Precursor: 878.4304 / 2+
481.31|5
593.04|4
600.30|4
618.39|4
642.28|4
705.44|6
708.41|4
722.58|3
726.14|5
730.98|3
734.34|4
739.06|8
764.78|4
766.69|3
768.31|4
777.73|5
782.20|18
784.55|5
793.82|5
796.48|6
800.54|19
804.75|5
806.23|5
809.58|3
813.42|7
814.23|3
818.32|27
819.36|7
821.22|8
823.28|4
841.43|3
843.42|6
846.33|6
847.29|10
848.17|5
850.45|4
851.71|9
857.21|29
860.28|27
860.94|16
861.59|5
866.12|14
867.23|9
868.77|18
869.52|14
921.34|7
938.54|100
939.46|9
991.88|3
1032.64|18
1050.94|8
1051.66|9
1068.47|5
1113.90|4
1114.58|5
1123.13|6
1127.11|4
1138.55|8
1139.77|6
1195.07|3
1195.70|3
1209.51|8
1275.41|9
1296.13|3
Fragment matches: {"y(4)": 481.31, "y(7) +FNV": 841.43, "y(8) +P": 938.54, "y(9) +L": 1051.66, "y(10) +S": 1138.55, "y(11) +A": 1209.51, "b(7)": 618.39, "b(8) +S": 705.44, "b(9) +L": 818.32, "b(13)": 1275.41, "y(7)-18": 823.28, "y(8)-17": 921.34, "b(7)-18": 600.30, "b(9) M+1": 819.36, "y(8) M+1": 939.46}
Putative peptide: SGVDTSASLPFNVGNYK (probable, 90%)
Modified residues: none
Calculated monoisotopic mass: 1754.8475 Da
Precursor error: -0.7 ppm
Matched intensity: 36%
Cleavages seen: 6 of 16
Precursor neutral mass: 1754.846 Da
Residues the ladder does not order: S1-S6, F11-V13, G14-K17

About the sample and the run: The study covers Bathymodiolus thermophilus and Bathymodiolus azoricus. Sample conditions: material: gill tissue. The peptides come from proteins digested with trypsin. The fragment scans are low resolution (about ±0.5 m/z).